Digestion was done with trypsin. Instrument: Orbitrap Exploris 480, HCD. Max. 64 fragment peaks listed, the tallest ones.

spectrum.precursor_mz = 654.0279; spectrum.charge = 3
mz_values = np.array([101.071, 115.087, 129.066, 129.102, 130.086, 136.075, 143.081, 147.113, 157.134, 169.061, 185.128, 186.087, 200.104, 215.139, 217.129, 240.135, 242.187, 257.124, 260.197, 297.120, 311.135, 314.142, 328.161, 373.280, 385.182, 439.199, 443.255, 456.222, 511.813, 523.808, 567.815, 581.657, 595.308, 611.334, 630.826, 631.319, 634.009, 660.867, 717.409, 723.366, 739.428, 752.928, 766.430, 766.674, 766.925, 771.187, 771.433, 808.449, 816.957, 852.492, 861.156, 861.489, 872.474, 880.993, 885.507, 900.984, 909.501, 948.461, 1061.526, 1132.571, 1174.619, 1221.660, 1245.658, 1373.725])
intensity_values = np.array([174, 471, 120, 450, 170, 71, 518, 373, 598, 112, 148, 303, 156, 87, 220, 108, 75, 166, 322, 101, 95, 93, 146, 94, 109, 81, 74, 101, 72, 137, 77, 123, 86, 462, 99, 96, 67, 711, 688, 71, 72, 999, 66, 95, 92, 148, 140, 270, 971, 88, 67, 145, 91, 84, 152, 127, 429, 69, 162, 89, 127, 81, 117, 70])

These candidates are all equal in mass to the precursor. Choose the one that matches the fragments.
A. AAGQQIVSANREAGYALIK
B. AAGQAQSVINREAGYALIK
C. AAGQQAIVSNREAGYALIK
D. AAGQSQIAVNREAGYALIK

AAGQQAIVSNREAGYALIK, labeled C.

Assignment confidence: 0.99
Peaks accounted for:
752.928 → y14++
816.957 → y15++
660.867 → y12++
717.409 → y13++
157.134 → internal AI-CO
143.081 → b2
115.087 → a2
611.334 → y11++
129.102 → y1-H2O
909.501 → y17++
147.113 → y1
260.197 → y2
186.087 → internal GQ
808.449 → y15-NH3++
101.071 → immonium Q
130.086 → y1-NH3
257.124 → internal QQ
200.104 → b3
185.128 → internal AI
328.161 → b4
900.984 → y17-NH3++
129.066 → internal AG
385.182 → internal AGQQ
456.222 → b5
311.135 → b4-NH3
373.280 → y3
872.474 → y16-NH3++
880.993 → y16++
1221.660 → y11
567.815 → y10++
242.187 → y2-H2O
136.075 → immonium Y